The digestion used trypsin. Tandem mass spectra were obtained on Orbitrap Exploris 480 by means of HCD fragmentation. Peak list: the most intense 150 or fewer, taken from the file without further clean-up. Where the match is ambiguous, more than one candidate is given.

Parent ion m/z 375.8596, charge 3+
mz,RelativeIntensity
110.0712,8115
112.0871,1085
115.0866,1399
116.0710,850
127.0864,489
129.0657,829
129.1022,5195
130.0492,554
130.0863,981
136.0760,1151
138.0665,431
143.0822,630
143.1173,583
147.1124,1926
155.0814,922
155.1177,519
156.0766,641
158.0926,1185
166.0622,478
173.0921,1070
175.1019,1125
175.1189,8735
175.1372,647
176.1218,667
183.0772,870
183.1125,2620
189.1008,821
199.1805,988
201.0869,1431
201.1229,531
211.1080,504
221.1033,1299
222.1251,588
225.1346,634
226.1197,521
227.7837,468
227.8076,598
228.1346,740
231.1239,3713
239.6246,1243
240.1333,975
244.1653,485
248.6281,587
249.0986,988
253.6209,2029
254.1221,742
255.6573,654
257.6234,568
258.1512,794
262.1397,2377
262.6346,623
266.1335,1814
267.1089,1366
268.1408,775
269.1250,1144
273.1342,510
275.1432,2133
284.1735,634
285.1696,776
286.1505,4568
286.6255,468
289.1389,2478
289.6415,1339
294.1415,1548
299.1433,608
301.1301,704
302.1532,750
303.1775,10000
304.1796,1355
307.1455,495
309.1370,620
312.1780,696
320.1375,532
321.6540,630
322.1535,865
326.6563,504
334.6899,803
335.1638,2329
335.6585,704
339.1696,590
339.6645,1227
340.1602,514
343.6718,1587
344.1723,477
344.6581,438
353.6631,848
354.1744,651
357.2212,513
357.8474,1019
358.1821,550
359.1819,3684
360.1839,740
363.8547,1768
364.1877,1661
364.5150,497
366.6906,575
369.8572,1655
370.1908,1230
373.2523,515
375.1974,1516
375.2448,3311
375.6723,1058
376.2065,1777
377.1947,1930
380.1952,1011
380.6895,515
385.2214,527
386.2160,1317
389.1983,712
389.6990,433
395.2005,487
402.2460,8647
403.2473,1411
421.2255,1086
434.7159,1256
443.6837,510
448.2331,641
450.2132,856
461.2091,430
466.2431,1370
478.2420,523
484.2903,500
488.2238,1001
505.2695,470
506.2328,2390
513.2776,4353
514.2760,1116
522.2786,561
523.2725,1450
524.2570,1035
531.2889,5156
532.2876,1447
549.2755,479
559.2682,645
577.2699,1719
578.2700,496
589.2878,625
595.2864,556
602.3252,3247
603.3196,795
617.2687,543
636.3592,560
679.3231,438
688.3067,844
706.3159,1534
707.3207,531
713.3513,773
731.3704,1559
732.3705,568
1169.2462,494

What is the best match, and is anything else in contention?
  EKHEAEVQR (very strong)

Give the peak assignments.
  175.1189 y(1)
  303.1775 y(2)
  402.2460 y(3)
  531.2889 y(4)
  602.3252 y(5)
  731.3704 y(6)
  434.7159 y(7) 2+
  395.2005 b(3)
  595.2864 b(5)
  158.0926 y(1)-NH3
  285.1696 y(2)-H2O
  286.1505 y(2)-NH3
  385.2214 y(3)-NH3
  513.2776 y(4)-H2O
  713.3513 y(6)-H2O
  240.1333 b(2)-H2O
  189.1008 b(3)-H2O 2+
  506.2328 b(4)-H2O
  253.6209 b(4)-H2O 2+
  577.2699 b(5)-H2O
  289.1389 b(5)-H2O 2+
  706.3159 b(6)-H2O
  353.6631 b(6)-H2O 2+
  369.8572 p-H2O 3+
  173.0921 int. EA-CO
  183.0772 int. EA-H2O
  201.0869 int. EA
  228.1346 int. VQ
  249.0986 int. HE-H2O
  267.1089 int. HE
  466.2431 int. KHEA
  110.0712 imm(H)
  112.0871 imm(R-NH3)
  176.1218 y(1) isotope
  254.1221 b(4)-H2O 2+ isotope
  289.6415 b(5)-H2O 2+ isotope
  304.1796 y(2) isotope
  370.1908 p-H2O 3+ isotope
  403.2473 y(3) isotope
  514.2760 y(4)-H2O isotope
  532.2876 y(4) isotope
  578.2700 b(5)-H2O isotope
  707.3207 b(6)-H2O isotope
  732.3705 y(6) isotope